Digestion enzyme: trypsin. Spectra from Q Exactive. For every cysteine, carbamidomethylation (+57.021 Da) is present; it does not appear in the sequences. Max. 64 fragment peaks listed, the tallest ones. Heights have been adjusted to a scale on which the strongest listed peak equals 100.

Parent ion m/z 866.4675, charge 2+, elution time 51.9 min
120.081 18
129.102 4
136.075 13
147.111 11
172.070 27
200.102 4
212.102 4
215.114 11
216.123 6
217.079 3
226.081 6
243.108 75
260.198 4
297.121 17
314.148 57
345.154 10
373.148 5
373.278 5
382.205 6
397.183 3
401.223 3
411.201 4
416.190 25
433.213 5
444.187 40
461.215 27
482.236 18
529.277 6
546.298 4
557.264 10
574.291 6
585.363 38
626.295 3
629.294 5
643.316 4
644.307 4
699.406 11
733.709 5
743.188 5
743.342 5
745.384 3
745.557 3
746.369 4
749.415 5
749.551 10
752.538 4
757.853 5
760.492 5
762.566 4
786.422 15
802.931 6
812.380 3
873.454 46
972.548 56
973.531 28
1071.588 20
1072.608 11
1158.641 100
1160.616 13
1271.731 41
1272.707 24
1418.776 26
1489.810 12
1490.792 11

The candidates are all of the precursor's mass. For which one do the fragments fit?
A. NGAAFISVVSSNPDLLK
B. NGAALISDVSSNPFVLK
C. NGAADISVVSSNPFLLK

It is A, NGAAFISVVSSNPDLLK.

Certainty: secure, 99%
Peak annotations: 147.111 y1, 260.198 y2, 373.278 y3, 585.363 y5, 699.406 y6, 786.422 y7, 873.454 y8, 972.548 y9, 1071.588 y10, 1158.641 y11, 1271.731 y12, 1418.776 y13, 1489.810 y14, 172.070 b2, 243.108 b3, 314.148 b4, 461.215 b5, 574.291 b6, 129.102 y1-H2O, 226.081 b3-NH3, 297.121 b4-NH3, 444.187 b5-NH3, 557.264 b6-NH3, 643.316 b7-H2O, 644.307 b7-NH3, 215.114 a3, 546.298 a6, 200.102 GAA internal, 212.102 NP internal, 120.081 F immonium